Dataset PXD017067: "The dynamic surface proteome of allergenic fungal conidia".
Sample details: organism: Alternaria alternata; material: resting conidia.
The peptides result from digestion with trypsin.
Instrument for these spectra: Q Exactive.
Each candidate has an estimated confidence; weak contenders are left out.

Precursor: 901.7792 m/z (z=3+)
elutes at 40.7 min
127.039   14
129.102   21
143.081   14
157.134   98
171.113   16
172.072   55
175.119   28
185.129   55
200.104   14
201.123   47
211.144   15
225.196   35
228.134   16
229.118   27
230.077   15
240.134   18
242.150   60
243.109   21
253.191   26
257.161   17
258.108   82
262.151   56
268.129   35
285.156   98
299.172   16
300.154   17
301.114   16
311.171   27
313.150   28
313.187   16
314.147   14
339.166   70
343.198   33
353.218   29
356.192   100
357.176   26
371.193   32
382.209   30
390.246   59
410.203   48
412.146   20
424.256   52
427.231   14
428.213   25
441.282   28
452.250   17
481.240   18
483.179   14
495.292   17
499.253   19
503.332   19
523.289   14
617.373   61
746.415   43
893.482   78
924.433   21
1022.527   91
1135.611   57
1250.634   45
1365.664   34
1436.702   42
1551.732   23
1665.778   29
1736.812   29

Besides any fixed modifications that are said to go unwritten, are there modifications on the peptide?
No reportable modification.

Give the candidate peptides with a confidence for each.
1) ALNGLAADIQANDADDIEFENIKSR (confidence 99%)

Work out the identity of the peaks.
mz,ion
143.081,internal-AA
157.134,a2
171.113,internal-GL
172.072,internal-NG
175.119,y1
185.129,b2
200.104,internal-QA
201.123,internal-DI-CO
228.134,internal-LN
229.118,internal-DI
230.077,internal-ND
242.150,internal-IQ
258.108,internal-AAD
262.151,y2
285.156,internal-LNG
299.172,b3
300.154,internal-ADI
301.114,internal-AND
313.187,internal-IQA
314.147,internal-QAN
339.166,b4-NH3
356.192,b4
357.176,internal-DIQ
371.193,internal-LAAD
390.246,y3
427.231,internal-IQAN
428.213,internal-ADIQ
452.250,b5-NH3
503.332,y4
523.289,b6-NH3
617.373,y5
746.415,y6
893.482,y7
924.433,y16-NH3++
1022.527,y8
1135.611,y9
1250.634,y10
1365.664,y11
1436.702,y12
1551.732,y13
1665.778,y14
1736.812,y15

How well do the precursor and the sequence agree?
The m/z calculates to 901.7789, so the error is +0.4 ppm.

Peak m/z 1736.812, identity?
m/z 1736.812 is assigned as y15, that is, the last 15 residues (ANDADDIEFENIKSR), charge 1+.

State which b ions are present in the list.
b2, b3 and b4.